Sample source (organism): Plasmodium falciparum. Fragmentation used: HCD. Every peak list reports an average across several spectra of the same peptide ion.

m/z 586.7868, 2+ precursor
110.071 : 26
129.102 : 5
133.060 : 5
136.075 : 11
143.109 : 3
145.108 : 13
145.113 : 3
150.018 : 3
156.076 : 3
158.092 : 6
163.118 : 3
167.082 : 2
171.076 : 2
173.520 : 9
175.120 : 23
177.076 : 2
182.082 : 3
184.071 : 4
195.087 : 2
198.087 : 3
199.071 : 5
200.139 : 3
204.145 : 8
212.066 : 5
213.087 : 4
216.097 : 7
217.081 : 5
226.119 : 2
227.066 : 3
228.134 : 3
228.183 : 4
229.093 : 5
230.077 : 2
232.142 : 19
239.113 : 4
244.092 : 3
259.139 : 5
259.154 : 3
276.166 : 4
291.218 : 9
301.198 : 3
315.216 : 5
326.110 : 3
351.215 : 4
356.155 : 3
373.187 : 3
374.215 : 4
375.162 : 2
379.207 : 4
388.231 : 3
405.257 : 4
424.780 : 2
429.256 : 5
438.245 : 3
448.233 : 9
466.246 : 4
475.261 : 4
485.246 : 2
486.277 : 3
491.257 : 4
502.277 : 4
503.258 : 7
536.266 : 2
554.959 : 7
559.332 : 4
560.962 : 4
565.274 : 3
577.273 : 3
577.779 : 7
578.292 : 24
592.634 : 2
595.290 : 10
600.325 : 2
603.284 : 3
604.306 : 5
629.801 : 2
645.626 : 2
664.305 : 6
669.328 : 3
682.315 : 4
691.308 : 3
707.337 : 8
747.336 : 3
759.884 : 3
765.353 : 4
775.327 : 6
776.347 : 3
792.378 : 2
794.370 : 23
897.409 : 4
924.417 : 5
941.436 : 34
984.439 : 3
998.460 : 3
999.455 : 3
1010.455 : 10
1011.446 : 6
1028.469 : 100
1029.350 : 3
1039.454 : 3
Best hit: [iTRAQ4plex]-SFSESTNTR (99%)
Elemental formula: C45[13C]3H77N14[15N]O19
Theoretical neutral mass: 1171.5591 Da
Intensity explained: 38%
Protein match: Phosphatidylinositol 4-phosphate 5-kinase (PIP5K, Q8I239)
Protein's organism: Plasmodium falciparum
Assignments:
y1 +R: 175.120
y2 +T: 276.166
y4 +TN: 491.257
y5 +S: 578.292
y6 +E: 707.337
y7 +S: 794.370
y8 +F: 941.436
b1 +[iTRAQ4plex]-S: 232.142
b2 +F: 379.207
b3 +S: 466.246
b4 +E: 595.290
b5 +S: 682.315
b7 +TN: 897.409
b8 +T: 998.460
y1-NH3: 158.092
y2-NH3: 259.139
y3-NH3: 373.187
y7-H2O: 776.347
y8-NH3: 924.417
b3-H2O: 448.233
b4-H2O: 577.273
b5-H2O: 664.305
b6-H2O: 765.353
a1: 204.145
a2: 351.215
a3: 438.245
prec-H2O++: 577.779
cleaved tag: 145.108
b8 isotope: 999.455